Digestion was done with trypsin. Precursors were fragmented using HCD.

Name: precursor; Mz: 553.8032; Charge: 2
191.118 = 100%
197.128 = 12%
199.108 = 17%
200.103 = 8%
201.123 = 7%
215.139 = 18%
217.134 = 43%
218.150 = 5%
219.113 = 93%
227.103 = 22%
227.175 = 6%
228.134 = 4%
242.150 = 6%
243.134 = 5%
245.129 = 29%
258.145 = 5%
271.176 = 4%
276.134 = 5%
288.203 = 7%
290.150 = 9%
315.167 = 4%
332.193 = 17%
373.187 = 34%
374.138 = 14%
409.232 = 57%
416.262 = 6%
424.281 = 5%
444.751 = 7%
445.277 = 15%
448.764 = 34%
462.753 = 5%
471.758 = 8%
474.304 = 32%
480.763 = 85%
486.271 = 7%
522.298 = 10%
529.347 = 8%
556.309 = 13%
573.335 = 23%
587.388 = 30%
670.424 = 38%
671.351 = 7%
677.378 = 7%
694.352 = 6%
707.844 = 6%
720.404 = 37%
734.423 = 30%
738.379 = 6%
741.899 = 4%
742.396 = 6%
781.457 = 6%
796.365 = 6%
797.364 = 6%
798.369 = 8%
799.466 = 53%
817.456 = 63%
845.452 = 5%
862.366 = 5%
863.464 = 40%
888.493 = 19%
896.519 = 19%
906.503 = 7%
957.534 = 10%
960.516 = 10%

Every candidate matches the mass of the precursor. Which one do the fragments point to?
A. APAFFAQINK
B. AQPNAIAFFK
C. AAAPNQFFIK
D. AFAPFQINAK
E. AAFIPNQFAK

Answer: D, AFAPFQINAK. The counts of b and y ions that match are 2 for A, 1 for B, 0 for C, 11 for D and 5 for E.

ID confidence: very strong, 99%
Matched peaks: 191.118: a2; 201.123: y2-NH3; 218.150: y2; 219.113: b2; 290.150: b3; 315.167: y3-NH3; 332.193: y3; 373.187: int PFQ; 409.232: y7^2; 444.751: y8^2; 445.277: y4; 486.271: int PFQI; 556.309: y5-NH3; 573.335: y5; 671.351: int PFQINA; 720.404: y6; 817.456: y7; 888.493: y8
Probably co-isolated: FPEM(+15.99)ISVLR, 2+, precursor 554.30. Ions: 245.129: b2; 288.203: y2; 474.304: y4; 587.388: y5; 734.423: y6; 863.464: y7; 960.516: y8